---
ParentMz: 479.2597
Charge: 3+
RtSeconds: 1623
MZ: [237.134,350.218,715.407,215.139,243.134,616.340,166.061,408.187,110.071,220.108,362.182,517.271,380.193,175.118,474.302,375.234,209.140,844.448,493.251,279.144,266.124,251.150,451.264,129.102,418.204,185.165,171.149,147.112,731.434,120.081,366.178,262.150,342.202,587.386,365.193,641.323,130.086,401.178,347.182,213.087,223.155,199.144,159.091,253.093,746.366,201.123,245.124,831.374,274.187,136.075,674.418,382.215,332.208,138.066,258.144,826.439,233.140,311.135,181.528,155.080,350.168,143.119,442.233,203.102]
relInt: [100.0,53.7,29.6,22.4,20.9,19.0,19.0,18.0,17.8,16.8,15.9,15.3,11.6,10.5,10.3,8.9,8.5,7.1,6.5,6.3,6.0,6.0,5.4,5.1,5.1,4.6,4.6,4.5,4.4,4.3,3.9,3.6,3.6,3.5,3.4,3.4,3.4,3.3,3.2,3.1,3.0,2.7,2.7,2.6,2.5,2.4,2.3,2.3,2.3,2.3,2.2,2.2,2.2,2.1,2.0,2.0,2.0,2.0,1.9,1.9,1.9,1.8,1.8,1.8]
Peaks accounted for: y1 at 175.118, y2 at 262.150, y3 at 375.234, y4 at 474.302, y5 at 587.386, y6 at 674.418, y7 at 731.434, b2 at 266.124, b3 at 365.193, b4 at 493.251, y2-NH3 at 245.124, b3-H2O at 347.182, b8-H2O at 831.374, Imm-H at 110.071
Top hit: HQVQPDGSLVISR (confidence 0.99)
Mods: none
Formula: C61H102N20O20
Intensity explained: 15%
Backbone bonds with an ion: 10 of 12
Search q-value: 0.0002
Protein match: Papilin (Papln, Q9EPX2)
Location: 1089-1101
Taxon: Mus musculus
Order not fixed by the main ion series: H1-Q2, P5-D6

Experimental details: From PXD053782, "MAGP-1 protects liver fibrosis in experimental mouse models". Sample organism: Mus musculus. The enzyme used for digestion was trypsin. MS/MS on LTQ Orbitrap Elite, fragmentation by HCD.